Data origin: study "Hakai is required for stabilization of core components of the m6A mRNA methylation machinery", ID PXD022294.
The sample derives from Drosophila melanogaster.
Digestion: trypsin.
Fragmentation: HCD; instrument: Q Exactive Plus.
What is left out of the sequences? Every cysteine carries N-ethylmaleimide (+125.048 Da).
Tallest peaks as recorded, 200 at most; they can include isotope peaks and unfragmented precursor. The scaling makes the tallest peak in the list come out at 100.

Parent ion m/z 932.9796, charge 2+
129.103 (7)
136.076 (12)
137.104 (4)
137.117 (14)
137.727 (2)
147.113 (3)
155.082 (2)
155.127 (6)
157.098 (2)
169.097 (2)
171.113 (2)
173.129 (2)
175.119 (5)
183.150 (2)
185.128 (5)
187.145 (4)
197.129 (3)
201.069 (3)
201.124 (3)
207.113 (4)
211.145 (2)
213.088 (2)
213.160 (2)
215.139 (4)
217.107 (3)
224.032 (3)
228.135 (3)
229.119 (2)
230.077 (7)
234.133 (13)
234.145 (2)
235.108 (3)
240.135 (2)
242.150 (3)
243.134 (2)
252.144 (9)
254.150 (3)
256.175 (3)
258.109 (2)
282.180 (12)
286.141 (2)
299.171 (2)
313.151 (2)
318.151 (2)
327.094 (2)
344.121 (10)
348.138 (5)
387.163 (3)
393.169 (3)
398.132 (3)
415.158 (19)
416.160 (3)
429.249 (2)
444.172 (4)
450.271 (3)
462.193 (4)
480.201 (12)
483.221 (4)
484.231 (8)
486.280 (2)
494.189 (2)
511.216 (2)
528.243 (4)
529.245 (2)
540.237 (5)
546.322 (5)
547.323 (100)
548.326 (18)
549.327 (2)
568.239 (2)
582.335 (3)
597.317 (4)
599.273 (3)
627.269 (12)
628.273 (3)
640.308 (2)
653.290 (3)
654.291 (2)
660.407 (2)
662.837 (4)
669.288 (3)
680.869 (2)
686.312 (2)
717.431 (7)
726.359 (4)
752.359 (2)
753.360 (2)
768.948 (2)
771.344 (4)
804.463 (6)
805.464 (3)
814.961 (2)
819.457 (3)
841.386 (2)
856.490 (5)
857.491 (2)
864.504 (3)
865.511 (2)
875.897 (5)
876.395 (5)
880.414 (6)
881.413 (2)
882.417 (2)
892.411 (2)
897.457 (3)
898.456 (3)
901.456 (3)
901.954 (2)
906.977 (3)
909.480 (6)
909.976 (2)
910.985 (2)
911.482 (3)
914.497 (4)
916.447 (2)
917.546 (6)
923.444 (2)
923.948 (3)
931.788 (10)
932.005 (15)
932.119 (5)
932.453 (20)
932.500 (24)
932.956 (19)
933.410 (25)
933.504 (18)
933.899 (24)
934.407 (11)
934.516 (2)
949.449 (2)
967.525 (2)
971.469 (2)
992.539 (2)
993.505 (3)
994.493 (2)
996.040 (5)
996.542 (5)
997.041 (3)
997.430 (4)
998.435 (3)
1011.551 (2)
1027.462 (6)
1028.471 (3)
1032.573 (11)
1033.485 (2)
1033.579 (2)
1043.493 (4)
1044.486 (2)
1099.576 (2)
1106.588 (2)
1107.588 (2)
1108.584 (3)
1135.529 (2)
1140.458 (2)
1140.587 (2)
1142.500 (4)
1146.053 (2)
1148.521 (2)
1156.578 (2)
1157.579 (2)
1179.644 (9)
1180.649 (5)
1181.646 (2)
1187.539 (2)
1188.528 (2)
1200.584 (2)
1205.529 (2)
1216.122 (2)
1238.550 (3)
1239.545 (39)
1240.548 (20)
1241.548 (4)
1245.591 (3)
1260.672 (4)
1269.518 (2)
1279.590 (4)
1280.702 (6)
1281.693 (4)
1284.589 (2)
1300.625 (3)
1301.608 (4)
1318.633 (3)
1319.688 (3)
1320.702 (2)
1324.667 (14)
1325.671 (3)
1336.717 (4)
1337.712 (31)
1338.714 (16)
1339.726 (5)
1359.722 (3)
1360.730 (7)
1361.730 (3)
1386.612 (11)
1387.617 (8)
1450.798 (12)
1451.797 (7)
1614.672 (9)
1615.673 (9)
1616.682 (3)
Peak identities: 185.128 y1 +R(+10.01); 282.180 y2 +P; 450.271 y4 +PA; 547.323 y5 +P; 660.407 y6 +I; 717.431 y7 +G; 804.463 y8 +S; 917.546 y9 +L; 1032.573 y10 +D; 1179.644 y11 +F; 1280.702 y12 +T; 1337.712 y13 +G; 1450.798 y14 +L; 230.077 b2 +DN; 344.121 b3 +N; 415.158 b4 +A; 528.243 b5 +L; 686.312 b7 +GT; 1148.521 b11; 1318.633 b13 +GI; 327.094 b3-17; 398.132 b4-17; 511.216 b5-17; 568.239 b6-17; 669.288 b7-17; 1187.539 b12-18; 1300.625 b13-18; 1301.608 b13-17; 387.163 a4; 169.097 int. PA; 171.113 int. LG; 173.129 int. LS-28; 183.150 int. IP-28; 201.124 int. LS; 211.145 int. IP; 229.119 int. DL; 242.150 int. ALG; 299.171 int. NAL; 416.160 b4+i; 529.245 b5+i; 548.326 y5+i; 549.327 y5+2i; 805.464 y8+i; 1033.579 y10+i; 1180.649 y11+i; 1181.646 y11+2i; 1338.714 y13+i; 1339.726 y13+2i; 1451.797 y14+i
Match: DNNALGTFDLSGIPPAPR(+10.01) (99%)
Chemical formula: C75[13C]6H127N19[15N]4O27; Error: +4.9 ppm; Observed mass: 1863.945 Da